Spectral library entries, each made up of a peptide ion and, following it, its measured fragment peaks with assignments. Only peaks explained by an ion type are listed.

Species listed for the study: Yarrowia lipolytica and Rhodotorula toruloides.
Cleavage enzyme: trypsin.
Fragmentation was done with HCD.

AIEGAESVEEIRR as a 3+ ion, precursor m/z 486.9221
157.132;314 (a2)
159.112;56 (int(SV-CO))
175.118;49 (y1)
185.127;77 (b2)
187.106;18 (int(SV))
258.109;12 (int(EGA))
444.303;14 (y3)
444.747;83 (y7(2+))
509.269;40 (y8(2+))
544.788;46 (y9(2+))
573.298;369 (y10(2+))
628.814;195 (y11-H2O(2+))
637.819;999 (y11(2+))
685.360;29 (y5-NH3)
694.358;33 (y12(2+))
784.425;12 (y6-NH3)
871.461;18 (y7-NH3)
1000.504;13 (y8-NH3)
Certainty: very high, 99%

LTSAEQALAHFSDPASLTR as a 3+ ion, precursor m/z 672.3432
110.070;34 (immonium H)
120.080;69 (immonium F)
187.143;142 (a2)
197.127;58 (b2-H2O)
215.138;157 (b2)
284.160;64 (b3-H2O)
371.155;28 (int(SDPA))
476.282;31 (y4)
565.783;85 (y10(2+))
634.649;39 (y18(3+))
644.370;214 (y6)
657.841;89 (y12(2+))
666.339;56 (parent-H2O(3+))
693.361;112 (y13(2+))
748.879;85 (y14-NH3(2+))
757.392;105 (y14(2+))
821.910;174 (y15(2+))
846.433;85 (y8)
857.429;187 (y16(2+))
891.940;62 (y17-H2O(2+))
900.945;999 (y17(2+))
951.466;306 (y18(2+))
993.500;76 (y9)
1130.561;134 (y10)
1201.590;82 (y11)
Certainty: very high, 99%

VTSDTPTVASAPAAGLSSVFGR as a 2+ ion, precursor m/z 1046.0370
173.127;23 (a2)
181.096;20 (int(TP-H2O))
199.107;27 (int(TP))
201.122;34 (b2)
232.139;35 (y2)
270.144;18 (b3-H2O)
280.165;40 (int(PTV-H2O))
286.102;30 (int(TSD-H2O))
298.175;28 (int(PTV))
304.113;68 (int(TSD))
369.212;44 (int(PTVA))
379.208;55 (y3)
385.171;17 (b4-H2O)
403.182;38 (b4)
405.161;41 (int(TSDT))
456.244;19 (int(PTVAS))
476.234;21 (a5)
486.219;67 (b5-H2O)
504.230;117 (b5)
527.282;31 (int(PTVASA))
565.305;23 (y5)
583.272;36 (b6-H2O)
601.282;24 (b6)
652.341;73 (y6)
684.320;64 (b7-H2O)
702.330;56 (b7)
783.388;101 (b8-H2O)
785.423;31 (y17-H2O(2+))
794.428;191 (y17(2+))
801.398;95 (b8)
822.445;101 (y8)
844.952;31 (y18(2+))
854.424;57 (b9-H2O)
872.435;56 (b9)
893.482;67 (y9)
941.456;31 (b10-H2O)
959.468;22 (b10)
964.520;24 (y10)
1012.494;75 (b11-H2O)
1030.503;53 (b11)
1037.032;47 (parent-H2O(2+))
1061.572;999 (y11)
1132.610;252 (y12)
1219.642;505 (y13)
1272.670;23 (y14-H2O)
1290.679;760 (y14)
1389.749;122 (y15)
1490.798;65 (y16)
1569.837;23 (y17-H2O)
1587.847;448 (y17)
1688.894;18 (y18)
Certainty: very high, 99%

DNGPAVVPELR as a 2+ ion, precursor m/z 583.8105
127.086;28 (int(GP-CO))
141.101;33 (int(PA-CO))
155.080;42 (int(GP))
169.096;60 (int(PA))
175.117;54 (y1)
212.066;27 (b2-H2O)
226.116;70 (int(GPA))
230.075;122 (b2)
268.163;88 (int(PAV))
269.088;50 (b3-H2O)
287.096;48 (b3)
288.201;162 (y2)
325.186;66 (int(GPAV))
367.121;34 (b4-NH3)
367.233;35 (int(PAVV))
438.161;141 (b5-NH3)
440.764;393 (y8(2+))
469.279;38 (y9(2+))
514.297;889 (y4)
536.240;28 (b6-H2O)
537.228;125 (b6-NH3)
554.257;50 (b6)
574.804;197 (parent-H2O(2+))
613.364;999 (y5)
635.315;38 (b7-H2O)
636.293;60 (b7-NH3)
712.431;428 (y6)
783.469;222 (y7)
880.522;263 (y8)
937.541;185 (y9)
Certainty: very high, 99%